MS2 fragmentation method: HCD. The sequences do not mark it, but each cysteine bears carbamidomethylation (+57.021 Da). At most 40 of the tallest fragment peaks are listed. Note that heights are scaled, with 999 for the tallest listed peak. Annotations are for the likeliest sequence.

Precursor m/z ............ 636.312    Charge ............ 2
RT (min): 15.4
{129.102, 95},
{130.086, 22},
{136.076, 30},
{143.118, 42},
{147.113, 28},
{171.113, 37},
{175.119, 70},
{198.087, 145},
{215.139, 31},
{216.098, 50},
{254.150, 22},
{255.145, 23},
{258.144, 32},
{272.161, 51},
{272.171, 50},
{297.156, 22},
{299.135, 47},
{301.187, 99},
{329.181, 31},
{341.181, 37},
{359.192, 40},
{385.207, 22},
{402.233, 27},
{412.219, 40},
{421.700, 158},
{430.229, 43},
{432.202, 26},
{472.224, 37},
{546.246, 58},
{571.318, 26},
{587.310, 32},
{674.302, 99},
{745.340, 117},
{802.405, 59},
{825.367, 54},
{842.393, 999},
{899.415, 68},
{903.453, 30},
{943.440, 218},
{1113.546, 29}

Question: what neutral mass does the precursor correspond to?
Subtract 1.00728 from the m/z and multiply the result by 2: 1270.609 Da.

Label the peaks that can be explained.
internal-GL-CO 143.12
internal-GL 171.11
y1 175.12
b3-H2O 198.09
internal-LT 215.14
b3 216.10
internal-GLT-H2O 254.15
y2-NH3 255.15
internal-SGL 258.14
internal-GLT 272.16
y2 272.17
internal-PAQ 297.16
a4 301.19
b4 329.18
internal-SGLT 359.19
a5 402.23
b5-H2O 412.22
y7(2+) 421.70
b5 430.23
y3 432.20
y8(2+) 472.22
y4 546.25
y5 674.30
y6 745.34
y7-NH3 825.37
y7 842.39
y8 943.44
y10 1113.55

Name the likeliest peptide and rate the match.
ASGLTPAQNCPR
Probability correct: 99%

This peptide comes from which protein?
Tapasin (TAPBP, O15533), residues 106 to 117.

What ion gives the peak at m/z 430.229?
At m/z 430.229: b5, corresponding to the first 5 residues (ASGLT), charge 1+.